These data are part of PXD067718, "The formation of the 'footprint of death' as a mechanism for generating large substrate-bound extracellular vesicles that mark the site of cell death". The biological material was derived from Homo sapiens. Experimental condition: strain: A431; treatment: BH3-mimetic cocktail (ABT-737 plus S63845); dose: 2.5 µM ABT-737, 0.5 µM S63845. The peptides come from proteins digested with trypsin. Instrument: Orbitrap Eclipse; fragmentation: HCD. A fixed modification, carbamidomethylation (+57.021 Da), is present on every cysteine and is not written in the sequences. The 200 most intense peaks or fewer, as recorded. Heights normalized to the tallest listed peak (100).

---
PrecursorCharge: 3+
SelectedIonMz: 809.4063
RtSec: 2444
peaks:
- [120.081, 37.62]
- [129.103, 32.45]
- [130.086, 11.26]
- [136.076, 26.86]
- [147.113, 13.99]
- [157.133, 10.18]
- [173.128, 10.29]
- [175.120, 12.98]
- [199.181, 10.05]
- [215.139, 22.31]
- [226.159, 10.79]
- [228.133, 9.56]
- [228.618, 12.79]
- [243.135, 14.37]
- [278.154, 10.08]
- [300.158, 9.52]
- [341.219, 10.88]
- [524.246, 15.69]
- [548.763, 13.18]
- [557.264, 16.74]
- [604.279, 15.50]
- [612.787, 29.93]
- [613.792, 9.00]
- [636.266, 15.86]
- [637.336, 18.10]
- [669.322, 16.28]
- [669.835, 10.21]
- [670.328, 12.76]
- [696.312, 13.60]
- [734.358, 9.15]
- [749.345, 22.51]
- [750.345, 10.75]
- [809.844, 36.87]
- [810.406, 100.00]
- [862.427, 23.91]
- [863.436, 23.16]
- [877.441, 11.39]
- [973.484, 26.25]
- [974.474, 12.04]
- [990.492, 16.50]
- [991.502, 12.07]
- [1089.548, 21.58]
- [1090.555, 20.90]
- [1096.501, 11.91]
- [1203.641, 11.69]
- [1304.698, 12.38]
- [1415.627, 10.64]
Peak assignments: 147.11: y1 +K, 278.15: y2 +M, 636.27: y5 +DNE, 749.35: y6 +L, 862.43: y7 +I, 990.49: y8 +Q, 1089.55: y9 +V, 243.14: b2 +LE, 524.25: b5 +SGH, 637.34: b6 +L, 1096.50: b10, 548.76: b10++, 612.79: b11++ +Q, 669.32: b12++ +L, 129.10: y1-H2O, 130.09: y1-NH3, 973.48: y8-NH3, 604.28: b11-NH3++, 215.14: a2, 228.13: internal VQ, 341.22: internal QLV, 750.35: y6 isotope, 863.44: y7 isotope, 991.50: y8 isotope, 1090.56: y9 isotope
First choice: LESGHLPSM(ox)QQLVQILDNEMK, probability 99%
Monoisotopic mass: 2425.1981 Da; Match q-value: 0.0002; Organism: Homo sapiens; Measured neutral mass: 2425.197 Da; Stretches of unproven order: L1-E2, S3-H5, P7-Q10, D17-E19